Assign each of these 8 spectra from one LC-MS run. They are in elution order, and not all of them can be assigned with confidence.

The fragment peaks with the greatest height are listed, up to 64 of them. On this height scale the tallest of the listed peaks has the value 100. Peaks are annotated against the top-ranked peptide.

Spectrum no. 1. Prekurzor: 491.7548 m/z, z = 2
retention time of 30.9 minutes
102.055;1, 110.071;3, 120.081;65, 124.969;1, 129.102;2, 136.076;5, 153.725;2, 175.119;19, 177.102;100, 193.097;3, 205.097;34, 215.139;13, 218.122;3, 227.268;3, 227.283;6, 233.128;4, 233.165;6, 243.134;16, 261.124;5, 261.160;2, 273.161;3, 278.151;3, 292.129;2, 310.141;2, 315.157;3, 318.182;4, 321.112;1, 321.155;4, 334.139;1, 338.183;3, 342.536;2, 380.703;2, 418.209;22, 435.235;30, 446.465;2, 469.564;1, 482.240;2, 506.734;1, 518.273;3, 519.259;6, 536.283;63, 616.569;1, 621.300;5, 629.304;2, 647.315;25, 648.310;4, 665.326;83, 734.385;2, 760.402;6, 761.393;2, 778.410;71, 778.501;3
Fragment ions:
ion	m/z
y1 +R	175.12
y2 +Y	338.18
y3 +P	435.24
y4 +T	536.28
y5 +E	665.33
y6 +L	778.41
b2 +GF	205.10
b3 +L	318.18
y2-NH3	321.16
y3-NH3	418.21
y4-H2O	518.27
y4-NH3	519.26
y5-H2O	647.32
y6-H2O	760.40
y6-H2O 2+	380.70
a2	177.10
internal LE-CO	215.14
internal PY-CO	233.13
internal FL-CO	233.17
internal LE	243.13
internal PY	261.12
internal FL	261.16
E immonium	102.06
F immonium	120.08
Y immonium	136.08
Leading candidate: GFLETPYR (99%)
Modifications: none
Explained intensity: 90%

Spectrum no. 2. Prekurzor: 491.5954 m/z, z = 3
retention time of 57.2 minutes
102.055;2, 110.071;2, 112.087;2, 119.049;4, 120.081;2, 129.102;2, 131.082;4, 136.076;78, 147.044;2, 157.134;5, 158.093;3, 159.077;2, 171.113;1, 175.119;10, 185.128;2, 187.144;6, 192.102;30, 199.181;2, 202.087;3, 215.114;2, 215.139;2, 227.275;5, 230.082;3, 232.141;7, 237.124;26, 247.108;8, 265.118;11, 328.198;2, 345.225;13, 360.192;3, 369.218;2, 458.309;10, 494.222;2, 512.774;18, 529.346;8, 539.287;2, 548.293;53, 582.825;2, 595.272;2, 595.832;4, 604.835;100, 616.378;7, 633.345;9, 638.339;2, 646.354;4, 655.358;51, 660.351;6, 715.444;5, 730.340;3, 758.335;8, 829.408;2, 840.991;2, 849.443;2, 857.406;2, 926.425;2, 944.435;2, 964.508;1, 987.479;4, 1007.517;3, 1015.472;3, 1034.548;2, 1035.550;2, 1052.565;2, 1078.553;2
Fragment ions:
ion	m/z
y1 +R	175.12
y2 +G	232.14
y3 +L	345.23
y4 +L	458.31
y5 +A	529.35
y6 +S	616.38
y7 +V	715.44
y10 2+ +GTE[+21.9819]	512.77
y11 2+ +A	548.29
y12 2+ +L	604.84
y13 2+ +T	655.36
b2 +YT	265.12
b7	758.34
b8 +V	857.41
b9 +S	944.44
b10 +A	1015.47
y1-NH3	158.09
y2-NH3	215.11
y3-NH3	328.20
y8-NH3	849.44
y10-NH3	1007.52
y11-NH3	1078.55
y11-H2O 2+	539.29
y12-H2O 2+	595.83
y13-H2O 2+	646.35
b2-H2O	247.11
b3-H2O	360.19
b9-H2O	926.43
a2	237.12
a7	730.34
a8	829.41
a10	987.48
internal GT-CO	131.08
internal LA-CO	157.13
internal GT	159.08
internal LG	171.11
internal LA	185.13
internal TL-CO	187.14
internal TL	215.14
R-NH3 immonium	112.09
Y immonium	136.08
Leading candidate: YTLAGTEVSALLGR plus a sodium ion in place of a proton (+21.982 Da), site not determined (90%)

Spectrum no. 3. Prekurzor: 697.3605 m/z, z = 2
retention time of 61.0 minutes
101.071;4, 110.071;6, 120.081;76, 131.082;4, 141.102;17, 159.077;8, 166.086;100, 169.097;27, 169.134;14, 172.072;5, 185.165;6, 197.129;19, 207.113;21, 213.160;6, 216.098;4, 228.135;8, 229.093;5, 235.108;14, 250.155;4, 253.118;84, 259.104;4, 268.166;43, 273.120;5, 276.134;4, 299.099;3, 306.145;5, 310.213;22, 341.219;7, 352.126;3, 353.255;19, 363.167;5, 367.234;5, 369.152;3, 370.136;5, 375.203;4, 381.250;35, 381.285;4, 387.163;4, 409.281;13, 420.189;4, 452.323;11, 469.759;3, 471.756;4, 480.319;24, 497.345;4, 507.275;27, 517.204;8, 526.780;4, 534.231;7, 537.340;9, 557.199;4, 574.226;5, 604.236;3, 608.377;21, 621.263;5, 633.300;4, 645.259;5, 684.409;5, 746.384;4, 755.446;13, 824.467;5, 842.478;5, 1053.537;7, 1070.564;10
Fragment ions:
ion	m/z
y1 +F	166.09
y2 +S	253.12
b2 +AP	169.10
b3 +V	268.17
b4 +I	381.25
b5 +V	480.32
b6 +Q	608.38
b7 +F	755.45
b8 +S	842.48
b11 +NGG	1070.56
y2-H2O	235.11
y3-H2O	306.15
y4-H2O	363.17
y5-H2O	420.19
y6-H2O	534.23
y7-H2O	621.26
b3-H2O	250.16
b8-H2O	824.47
b11-NH3	1053.54
a2	141.10
a4	353.26
a5	452.32
internal AS-CO	131.08
internal AS	159.08
internal PV-CO	169.13
internal NG	172.07
internal VI-CO	185.17
internal PV	197.13
internal VI	213.16
internal GAS	216.10
internal VQ	228.14
internal NGG	229.09
internal SNG	259.10
internal GGAS	273.12
internal QF	276.13
internal PVI	310.21
internal IVQ	341.22
internal VQF	375.20
internal PVIV	409.28
internal PVIVQ	537.34
internal PVIVQF	684.41
Q immonium	101.07
F immonium	120.08
Leading candidate: APVIVQFSNGGASF (99%)
Modifications: none
Explained intensity: 84%

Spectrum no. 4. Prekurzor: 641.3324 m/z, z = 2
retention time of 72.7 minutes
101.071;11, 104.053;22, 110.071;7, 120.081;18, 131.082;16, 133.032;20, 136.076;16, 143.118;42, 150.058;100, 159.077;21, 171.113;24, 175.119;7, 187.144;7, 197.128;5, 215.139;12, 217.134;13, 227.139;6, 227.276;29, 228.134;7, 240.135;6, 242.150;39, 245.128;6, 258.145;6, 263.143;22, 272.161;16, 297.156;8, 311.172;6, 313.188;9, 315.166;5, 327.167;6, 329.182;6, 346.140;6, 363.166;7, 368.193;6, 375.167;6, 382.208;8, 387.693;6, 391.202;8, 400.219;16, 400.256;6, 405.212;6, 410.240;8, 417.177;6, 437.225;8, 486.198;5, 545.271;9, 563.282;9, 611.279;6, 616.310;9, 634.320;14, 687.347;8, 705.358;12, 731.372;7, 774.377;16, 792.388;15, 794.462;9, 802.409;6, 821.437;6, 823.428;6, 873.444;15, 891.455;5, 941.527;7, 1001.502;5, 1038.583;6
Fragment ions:
ion	m/z
y1 +M	150.06
y2 +L	263.14
y4 +AG	391.20
b2 +SA	159.08
b3 +L	272.16
b4 +Q	400.22
b5 +Y	563.28
b6 +A	634.32
b7 +A	705.36
b8 +S	792.39
b9 +V	891.46
b4-H2O	382.21
b5-H2O	545.27
b6-H2O	616.31
b7-H2O	687.35
b8-H2O	774.38
b9-H2O	873.44
b11-H2O	1001.50
a2	131.08
internal VA-CO	143.12
internal VA	171.11
internal VAG	228.13
internal ASV-H2O	240.14
internal LQ	242.15
internal ASV	258.15
internal ALQ	313.19
internal SVAG	315.17
internal AASV	329.18
internal QYA	363.17
internal LQY	405.21
Q immonium	101.07
M immonium	104.05
Y immonium	136.08
Leading candidate: SALQYAASVAGLM (99%)
Modifications: none
Explained intensity: 67%

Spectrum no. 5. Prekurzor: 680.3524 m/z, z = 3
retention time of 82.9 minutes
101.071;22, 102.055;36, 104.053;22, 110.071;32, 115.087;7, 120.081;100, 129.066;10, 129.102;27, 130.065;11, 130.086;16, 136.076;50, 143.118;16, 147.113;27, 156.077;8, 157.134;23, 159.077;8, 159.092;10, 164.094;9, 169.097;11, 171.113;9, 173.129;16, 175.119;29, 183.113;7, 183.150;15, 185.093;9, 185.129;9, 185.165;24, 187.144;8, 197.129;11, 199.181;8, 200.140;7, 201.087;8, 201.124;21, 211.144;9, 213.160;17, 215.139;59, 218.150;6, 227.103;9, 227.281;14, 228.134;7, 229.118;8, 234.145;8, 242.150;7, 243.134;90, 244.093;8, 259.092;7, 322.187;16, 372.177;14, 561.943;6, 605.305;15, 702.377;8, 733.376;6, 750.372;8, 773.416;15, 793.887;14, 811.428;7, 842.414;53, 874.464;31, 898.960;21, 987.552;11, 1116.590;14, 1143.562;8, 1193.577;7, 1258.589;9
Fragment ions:
ion	m/z
y1 +K	147.11
y2 +S	234.15
y6	733.38
y11	1258.59
y13 2+ +LQ	750.37
y14 2+ +S	793.89
y15 2+ +P	842.41
y15 3+	561.94
y16 2+ +L	898.96
b2 +LE	243.13
b11	1193.58
y1-H2O	129.10
y1-NH3	130.09
a2	215.14
internal GAL	242.15
internal LEE	372.18
Q immonium	101.07
E immonium	102.06
F immonium	120.08
Leading candidate: LELPSLQDFGALLEEQSK + a sodium ion in place of a proton (+21.982 Da) (site open) (90%)

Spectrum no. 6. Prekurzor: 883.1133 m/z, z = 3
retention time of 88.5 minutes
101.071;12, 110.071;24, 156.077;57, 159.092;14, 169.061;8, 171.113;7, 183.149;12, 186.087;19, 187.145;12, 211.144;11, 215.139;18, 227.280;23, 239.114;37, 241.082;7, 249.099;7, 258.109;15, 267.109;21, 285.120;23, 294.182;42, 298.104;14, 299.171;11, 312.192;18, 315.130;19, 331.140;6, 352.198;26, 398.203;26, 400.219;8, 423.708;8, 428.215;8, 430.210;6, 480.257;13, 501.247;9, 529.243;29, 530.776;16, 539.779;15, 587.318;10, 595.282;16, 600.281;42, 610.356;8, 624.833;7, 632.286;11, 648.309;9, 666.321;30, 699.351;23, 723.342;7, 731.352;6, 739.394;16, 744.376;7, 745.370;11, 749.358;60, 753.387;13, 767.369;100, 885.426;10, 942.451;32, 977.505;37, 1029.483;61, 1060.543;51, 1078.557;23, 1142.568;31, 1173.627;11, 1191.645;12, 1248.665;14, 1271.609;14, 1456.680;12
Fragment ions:
ion	m/z
y1 +H	156.08
y2 +E	285.12
y3 +L	398.20
y4 +M	529.24
y5 +A	600.28
y6 +V	699.35
y7 +W	885.43
y8 +G	942.45
y9 +S	1029.48
y10 +I	1142.57
y11 +E	1271.61
y13 +GQ	1456.68
b2 +TH	239.11
b3 +L	352.20
b4 +Q	480.26
b5 +D	595.28
b6 +A	666.32
b7 +T	767.37
b9 +PL	977.51
b10 +T	1078.56
b10 2+	539.78
b11 +L	1191.65
b12 +G	1248.67
b12 2+	624.83
b14 2+ +QE	753.39
y2-H2O	267.11
b6-H2O	648.31
b7-H2O	749.36
b8-H2O 2+	423.71
b10-H2O	1060.54
b10-H2O 2+	530.78
b11-H2O	1173.63
b11-H2O 2+	587.32
b14-H2O 2+	744.38
internal LG	171.11
internal PL-CO	183.15
internal GQ	186.09
internal LT-CO	187.15
internal PL	211.14
internal LT	215.14
internal QE	258.11
internal TPL-H2O	294.18
internal LGQ	299.17
internal TPL	312.19
internal QDA	315.13
internal SGW	331.14
internal TLGQ	400.22
internal LQDA	428.22
internal SGWV	430.21
internal PLTLGQ	610.36
Q immonium	101.07
H immonium	110.07
W immonium	159.09
Leading candidate: THLQDATPLTLGQEISGWVAMLEH (99%)
Modifications: none
Explained intensity: 91%

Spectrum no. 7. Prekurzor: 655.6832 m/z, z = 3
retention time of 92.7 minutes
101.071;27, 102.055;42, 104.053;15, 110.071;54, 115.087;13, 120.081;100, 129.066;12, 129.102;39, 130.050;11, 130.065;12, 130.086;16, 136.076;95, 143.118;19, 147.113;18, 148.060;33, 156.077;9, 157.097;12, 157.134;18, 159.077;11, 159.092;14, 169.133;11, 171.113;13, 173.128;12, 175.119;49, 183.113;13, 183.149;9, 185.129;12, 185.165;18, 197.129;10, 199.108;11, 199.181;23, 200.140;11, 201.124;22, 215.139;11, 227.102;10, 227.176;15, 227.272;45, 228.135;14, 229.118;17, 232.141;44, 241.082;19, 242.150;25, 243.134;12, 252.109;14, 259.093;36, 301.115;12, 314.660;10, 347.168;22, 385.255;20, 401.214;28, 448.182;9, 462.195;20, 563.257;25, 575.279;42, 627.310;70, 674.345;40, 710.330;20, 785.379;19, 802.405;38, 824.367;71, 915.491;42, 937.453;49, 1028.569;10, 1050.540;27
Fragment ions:
ion	m/z
y1 +R	175.12
y2 +G	232.14
y3 +D	347.17
y4 +D	462.20
y5 +L	575.28
y6 +V	674.35
y7 +Q	802.41
y8 +L	915.49
y9 +L	1028.57
b2 +[+43.0058]-AH	252.11
b5 +PDV	563.26
b6 +F	710.33
b7 +N	824.37
b8 +I	937.45
b9 +L	1050.54
y7-NH3	785.38
internal IL-CO	199.18
internal NI-CO	200.14
internal LD-CO	201.12
internal IL	227.18
internal NI	228.14
internal LD	229.12
internal LQ	242.15
Q immonium	101.07
H immonium	110.07
F immonium	120.08
Leading candidate: [+43.0058]-AHPDVFNILLQVLDDGR (80%)

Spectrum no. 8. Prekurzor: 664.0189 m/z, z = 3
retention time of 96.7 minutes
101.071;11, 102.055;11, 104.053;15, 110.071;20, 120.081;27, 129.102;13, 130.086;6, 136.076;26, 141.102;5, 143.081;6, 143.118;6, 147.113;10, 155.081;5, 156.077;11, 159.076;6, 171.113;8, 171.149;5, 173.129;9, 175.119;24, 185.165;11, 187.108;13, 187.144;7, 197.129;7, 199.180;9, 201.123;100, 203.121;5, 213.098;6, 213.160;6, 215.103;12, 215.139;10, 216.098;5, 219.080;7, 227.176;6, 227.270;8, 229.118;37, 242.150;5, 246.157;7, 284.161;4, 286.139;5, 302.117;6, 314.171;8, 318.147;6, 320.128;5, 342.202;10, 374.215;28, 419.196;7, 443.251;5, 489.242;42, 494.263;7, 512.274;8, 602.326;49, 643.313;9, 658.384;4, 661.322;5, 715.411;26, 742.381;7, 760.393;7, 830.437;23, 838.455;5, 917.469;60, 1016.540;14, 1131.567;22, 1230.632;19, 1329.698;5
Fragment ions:
ion	m/z
y1 +R	175.12
y2 +A	246.16
y3 +Q	374.22
y4 +D	489.24
y5 +L	602.33
y6 +L	715.41
y7 +D	830.44
y8 +S	917.47
y9 +V	1016.54
y10 +D	1131.57
y11 +V	1230.63
y12 +V	1329.70
b2 +DI	229.12
b3 +L	342.20
b4 +T	443.25
b6 +SM	661.32
b7 +V	760.39
b5-H2O	512.27
b6-H2O	643.31
b7-H2O	742.38
a2	201.12
internal VS	187.11
internal LT-CO	187.14
internal LT-H2O	197.13
internal IL-CO	199.18
internal VD	215.10
internal LT	215.14
internal SM	219.08
internal IL	227.18
internal TSM-H2O	302.12
internal VVD	314.17
internal SMV	318.15
internal TSM	320.13
internal TSMV	419.20
Q immonium	101.07
M immonium	104.05
Leading candidate: DILTSMVVDVSDLLDQAR (90%)
Modifications: none
Explained intensity: 72%

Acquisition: The proteins were cleaved with trypsin. Note that fragmentation was by HCD.